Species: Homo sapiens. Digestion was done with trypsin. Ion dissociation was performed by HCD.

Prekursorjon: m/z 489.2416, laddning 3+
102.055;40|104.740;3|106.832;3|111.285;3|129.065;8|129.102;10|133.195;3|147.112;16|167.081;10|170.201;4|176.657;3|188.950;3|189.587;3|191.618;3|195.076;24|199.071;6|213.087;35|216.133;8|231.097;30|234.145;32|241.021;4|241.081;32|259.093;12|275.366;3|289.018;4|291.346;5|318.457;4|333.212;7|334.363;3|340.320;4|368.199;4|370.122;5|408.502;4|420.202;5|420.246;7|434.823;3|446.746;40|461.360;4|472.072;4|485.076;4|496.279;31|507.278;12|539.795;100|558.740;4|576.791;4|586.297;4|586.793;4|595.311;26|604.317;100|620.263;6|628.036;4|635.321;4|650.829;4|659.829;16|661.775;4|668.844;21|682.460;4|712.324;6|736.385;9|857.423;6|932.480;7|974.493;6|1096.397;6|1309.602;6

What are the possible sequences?
EEESVRTQSSVSK
How sure: very strong
Lower-ranked matches: n/a

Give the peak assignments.
102.055: a1 | 129.102: y1-H2O | 147.112: y1 | 216.133: y2-H2O | 231.097: a2 | 234.145: y2 | 241.081: b2-H2O | 259.093: b2 | 333.212: y3 | 370.122: b3-H2O | 420.246: y4 | 446.746: y8(2+) | 496.279: y9(2+) | 507.278: y5 | 539.795: y10(2+) | 558.740: b10-NH3(2+) | 595.311: y11-H2O(2+) | 604.317: y11(2+) | 659.829: y12-H2O(2+) | 668.844: y12(2+) | 712.324: b6-H2O | 736.385: y7

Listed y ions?
y1, y2, y3, y4, y5, y7, y8, y9, y10, y11 and y12.